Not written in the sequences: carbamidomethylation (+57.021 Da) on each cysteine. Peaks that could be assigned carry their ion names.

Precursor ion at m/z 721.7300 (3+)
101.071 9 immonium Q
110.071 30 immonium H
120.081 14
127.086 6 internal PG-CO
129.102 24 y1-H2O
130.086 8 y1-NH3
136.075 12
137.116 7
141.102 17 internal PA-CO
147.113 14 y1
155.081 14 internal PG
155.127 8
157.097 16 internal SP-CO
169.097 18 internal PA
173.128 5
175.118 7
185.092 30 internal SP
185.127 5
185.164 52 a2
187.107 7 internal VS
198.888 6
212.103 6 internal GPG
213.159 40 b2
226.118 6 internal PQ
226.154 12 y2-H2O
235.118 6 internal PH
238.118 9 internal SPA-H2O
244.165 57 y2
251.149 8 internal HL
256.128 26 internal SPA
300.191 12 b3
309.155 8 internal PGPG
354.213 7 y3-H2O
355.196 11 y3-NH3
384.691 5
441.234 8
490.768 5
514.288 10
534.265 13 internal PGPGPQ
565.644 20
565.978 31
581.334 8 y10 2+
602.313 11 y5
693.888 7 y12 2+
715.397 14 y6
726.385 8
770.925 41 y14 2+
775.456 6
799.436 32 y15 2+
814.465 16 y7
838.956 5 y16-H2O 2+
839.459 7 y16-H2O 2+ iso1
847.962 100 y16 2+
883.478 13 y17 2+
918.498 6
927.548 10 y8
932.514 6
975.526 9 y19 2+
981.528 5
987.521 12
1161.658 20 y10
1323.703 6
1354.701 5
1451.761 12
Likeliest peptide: LVSPAPGPGPQPHLVITEQPK with an M+1 precursor
Chance of being right: 0.90
Lower-ranked matches: none found
Modified residues: none
Theoretical neutral mass: 2161.1895 Da
Matched intensity: 78%
Bonds covered: 14 of 20
Species: Homo sapiens
Observed mass: 2162.168 Da (M+1 peak)
Order not shown by the fragments: L1-V2, P8-G9, P10-Q11, P12-H13, T17-Q19

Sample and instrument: This one is from Homo sapiens. Experimental condition: strain: HEK293; material: cells; extract: total proteome; method: SILAC labelling; fraction: 04. Cleavage enzyme: trypsin. Fragmentation technique: HCD.